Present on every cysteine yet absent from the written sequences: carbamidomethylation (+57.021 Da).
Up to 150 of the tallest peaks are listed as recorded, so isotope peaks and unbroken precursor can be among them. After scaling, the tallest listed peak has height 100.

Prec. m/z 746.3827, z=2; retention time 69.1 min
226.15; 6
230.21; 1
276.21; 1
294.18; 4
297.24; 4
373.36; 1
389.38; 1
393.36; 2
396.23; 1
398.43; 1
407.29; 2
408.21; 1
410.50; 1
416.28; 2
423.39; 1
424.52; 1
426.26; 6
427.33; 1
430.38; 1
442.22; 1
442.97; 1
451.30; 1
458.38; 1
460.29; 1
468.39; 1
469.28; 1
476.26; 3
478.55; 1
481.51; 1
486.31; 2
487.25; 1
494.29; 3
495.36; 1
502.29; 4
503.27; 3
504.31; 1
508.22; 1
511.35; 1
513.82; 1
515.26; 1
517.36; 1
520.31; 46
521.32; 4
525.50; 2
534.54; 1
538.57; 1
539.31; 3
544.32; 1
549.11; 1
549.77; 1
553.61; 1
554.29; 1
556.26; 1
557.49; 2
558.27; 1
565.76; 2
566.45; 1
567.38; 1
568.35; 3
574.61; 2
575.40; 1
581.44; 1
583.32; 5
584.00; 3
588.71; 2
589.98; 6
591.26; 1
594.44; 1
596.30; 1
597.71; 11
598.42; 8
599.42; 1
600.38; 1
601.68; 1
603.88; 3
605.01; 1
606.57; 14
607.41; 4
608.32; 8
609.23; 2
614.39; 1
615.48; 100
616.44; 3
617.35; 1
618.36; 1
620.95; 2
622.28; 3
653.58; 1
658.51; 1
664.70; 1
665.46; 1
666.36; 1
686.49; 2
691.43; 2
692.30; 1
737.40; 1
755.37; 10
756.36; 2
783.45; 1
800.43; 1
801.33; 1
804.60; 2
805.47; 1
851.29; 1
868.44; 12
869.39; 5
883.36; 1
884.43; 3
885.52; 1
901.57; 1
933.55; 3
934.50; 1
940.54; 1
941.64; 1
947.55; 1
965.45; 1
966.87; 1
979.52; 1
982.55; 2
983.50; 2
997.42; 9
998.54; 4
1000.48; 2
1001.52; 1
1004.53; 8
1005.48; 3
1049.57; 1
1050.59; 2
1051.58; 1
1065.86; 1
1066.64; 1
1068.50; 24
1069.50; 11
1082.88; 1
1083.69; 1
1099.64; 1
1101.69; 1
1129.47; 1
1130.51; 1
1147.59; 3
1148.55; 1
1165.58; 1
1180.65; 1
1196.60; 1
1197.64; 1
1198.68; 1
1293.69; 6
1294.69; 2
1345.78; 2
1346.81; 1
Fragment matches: 294.18 -> y(2), 393.36 -> y(3), 494.29 -> y(4), 608.32 -> y(5), 755.37 -> y(6), 868.44 -> y(7), 997.42 -> y(8), 1068.50 -> y(9), 1293.69 -> y(11), 884.43 -> b(8), 998.54 -> b(9), 476.26 -> y(4)-H2O, 1050.59 -> y(9)-H2O, 495.36 -> y(4) M+1, 609.23 -> y(5) M+1, 756.36 -> y(6) M+1, 869.39 -> y(7) M+1, 885.52 -> b(8) M+1, 1051.58 -> y(9)-H2O M+1, 1069.50 -> y(9) M+1, 1294.69 -> y(11) M+1
Likeliest peptide: VVPQAELM(ox)NTVM(ox)K
Est. probability: 0.99
Molecular formula: C63H110N16O21S2
Calculated monoisotopic mass: 1490.7473 Da
Precursor mass error: +2.4 ppm
Share of listed intensity explained: 24%
Bond coverage: 9 of 12
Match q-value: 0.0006
Precursor neutral mass: 1490.751 Da
Stretches of unproven order: P3-Q4, M12-K13

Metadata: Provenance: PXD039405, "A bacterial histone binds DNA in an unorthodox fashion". Proteins were cut into peptides with trypsin. Fragmented by CID. Fragments were measured at unit resolution, so match them within 0.5 m/z.